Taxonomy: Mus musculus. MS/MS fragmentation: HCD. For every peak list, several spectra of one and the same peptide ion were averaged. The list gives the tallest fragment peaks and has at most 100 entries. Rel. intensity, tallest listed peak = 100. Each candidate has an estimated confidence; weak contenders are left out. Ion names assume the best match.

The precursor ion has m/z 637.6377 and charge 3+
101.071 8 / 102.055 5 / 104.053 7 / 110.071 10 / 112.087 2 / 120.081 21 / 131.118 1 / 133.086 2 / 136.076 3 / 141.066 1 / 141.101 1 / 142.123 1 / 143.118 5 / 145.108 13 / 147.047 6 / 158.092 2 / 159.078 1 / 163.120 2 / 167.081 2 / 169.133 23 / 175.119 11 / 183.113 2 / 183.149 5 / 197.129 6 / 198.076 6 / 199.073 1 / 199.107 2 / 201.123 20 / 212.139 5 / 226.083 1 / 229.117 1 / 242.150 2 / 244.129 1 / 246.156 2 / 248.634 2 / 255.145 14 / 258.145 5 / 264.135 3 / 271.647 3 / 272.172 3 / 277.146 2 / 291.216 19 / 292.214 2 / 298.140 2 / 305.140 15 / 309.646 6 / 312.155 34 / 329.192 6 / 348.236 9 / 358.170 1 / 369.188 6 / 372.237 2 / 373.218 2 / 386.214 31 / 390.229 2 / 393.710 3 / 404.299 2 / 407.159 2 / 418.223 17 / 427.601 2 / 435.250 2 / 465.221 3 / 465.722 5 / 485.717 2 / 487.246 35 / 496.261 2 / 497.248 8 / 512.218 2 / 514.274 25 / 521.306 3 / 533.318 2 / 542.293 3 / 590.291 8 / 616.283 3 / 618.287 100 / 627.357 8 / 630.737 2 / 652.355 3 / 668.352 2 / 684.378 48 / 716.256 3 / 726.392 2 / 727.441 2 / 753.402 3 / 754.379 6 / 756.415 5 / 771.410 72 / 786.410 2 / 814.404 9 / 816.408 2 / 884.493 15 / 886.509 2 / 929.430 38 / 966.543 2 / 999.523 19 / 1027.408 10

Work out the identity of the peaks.
ion	m/z
y1	175.119
y2	272.172
y3	329.192
y4	386.214
y5	514.274
y6	627.357
y7	684.378
y8	771.410
y9	884.493
y10	999.523
b1	305.140
b2	418.223
b4	716.256
b7	1027.408
y1-17	158.092
y2-17	255.145
y4-17	369.188
y5-17	497.248
y8-18	753.402
y8-17	754.379
b3-98	487.246
b4-98	618.287
b6-98	814.404
b7-98	929.430
a1	277.146
a2	390.229
internal-PV-28	169.133
internal-IS-18	183.113
internal-PV	197.129
internal-IS	201.123
internal-DI	229.117
internal-LQ	242.150
internal-ISG	258.145
internal-PVD	312.155
immonium Q	101.071
immonium M	104.053
immonium R-17	112.087
tag ion	145.108

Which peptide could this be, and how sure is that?
(itraq4)-C(cam)IS(ph)MPVDISGLQGGPR, 0.99

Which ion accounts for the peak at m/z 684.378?
m/z: 684.378 | Ion: y7 | Description: the last 7 residues (GLQGGPR), charge 1+